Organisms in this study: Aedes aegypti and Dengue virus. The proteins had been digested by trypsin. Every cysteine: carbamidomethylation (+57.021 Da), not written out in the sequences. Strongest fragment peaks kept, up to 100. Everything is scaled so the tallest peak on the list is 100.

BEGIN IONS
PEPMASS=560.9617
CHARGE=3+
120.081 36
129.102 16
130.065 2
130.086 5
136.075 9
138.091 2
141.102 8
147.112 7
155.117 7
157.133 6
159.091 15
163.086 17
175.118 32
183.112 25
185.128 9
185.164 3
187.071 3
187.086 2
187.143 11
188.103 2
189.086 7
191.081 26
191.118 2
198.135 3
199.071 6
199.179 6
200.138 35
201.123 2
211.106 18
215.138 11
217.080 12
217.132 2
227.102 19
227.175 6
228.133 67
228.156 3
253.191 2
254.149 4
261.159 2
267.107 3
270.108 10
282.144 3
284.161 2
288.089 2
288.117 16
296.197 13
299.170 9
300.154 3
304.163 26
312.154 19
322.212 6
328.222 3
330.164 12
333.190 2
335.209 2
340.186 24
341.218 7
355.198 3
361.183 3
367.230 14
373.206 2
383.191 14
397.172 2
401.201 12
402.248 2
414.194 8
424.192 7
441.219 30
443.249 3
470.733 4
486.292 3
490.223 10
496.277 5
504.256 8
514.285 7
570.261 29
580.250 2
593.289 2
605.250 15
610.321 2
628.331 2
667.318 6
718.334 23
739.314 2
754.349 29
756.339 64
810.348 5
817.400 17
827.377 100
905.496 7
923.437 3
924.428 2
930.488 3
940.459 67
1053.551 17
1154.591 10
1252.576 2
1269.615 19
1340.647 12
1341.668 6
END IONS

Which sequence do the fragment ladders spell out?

Converting the precursor at m/z 560.9617 (3+) to neutral mass gives 1679.863 Da.

Reading from the C-terminal end, the y series starts at water plus a proton (19.018):
y1 175.118: +156.100 = R
y2 304.163: +129.045 = E
y3 441.219: +137.056 = H
y4 570.261: +129.042 = E
y5 756.339: +186.078 = W
y6 827.377: +71.038 = A
y7 940.459: +113.082 = L/I
y8 1053.551: +113.092 = L/I
y9 1154.591: +101.040 = T
y10 1269.615: +115.024 = D
y11 1340.647: +71.032 = A
How far from the last y ion to MH+? 340.22 = a gap, not read here

b ladder as read from the N-terminus, with a proton (1.007) as the base:
b2 228.133: +227.126 = a gap consistent with A + R, or L/I + N, or Q + V
b3 341.218: +113.085 = L/I
b? 628.331: +287.113 = a gap consistent with T + W

What the steps support is {227.126}LADTLLAWEHER; they leave the rest open. Mass does not tell L from I, so L stands for either.

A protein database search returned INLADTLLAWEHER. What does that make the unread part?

Gap 227.126 -> IN (227.127)
Total: 1679.863 Da calculated, 1679.863 Da from the precursor.

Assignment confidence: 99%
Assigned peaks:
- 157.133: int. LA-CO
- 159.091: imm. W
- 175.118: y1
- 185.128: int. LA
- 187.071: int. AD
- 187.143: int. TL-CO
- 189.086: int. DT-CO
- 199.071: int. DT-H2O
- 199.179: int. LL-CO
- 200.138: a2
- 211.106: b2-NH3
- 215.138: int. TL
- 217.080: int. DT
- 227.175: int. LL
- 228.133: b2
- 267.107: int. EH
- 270.108: int. ADT-H2O
- 288.117: int. ADT
- 299.170: int. NLA
- 300.154: int. LAD
- 304.163: y2
- 312.154: int. DTL-H2O
- 328.222: int. TLL
- 330.164: int. DTL
- 341.218: b3
- 401.201: int. LADT
- 414.194: y6 2+
- 424.192: y3-NH3
- 441.219: y3
- 443.249: int. DTLL
- 470.733: y7 2+
- 570.261: y4
- 610.321: b6-H2O
- 628.331: b6
- 739.314: y5-NH3
- 756.339: y5
- 810.348: y6-NH3
- 827.377: y6
- 923.437: y7-NH3
- 940.459: y7
- 1053.551: y8
- 1154.591: y9
- 1269.615: y10
- 1340.647: y11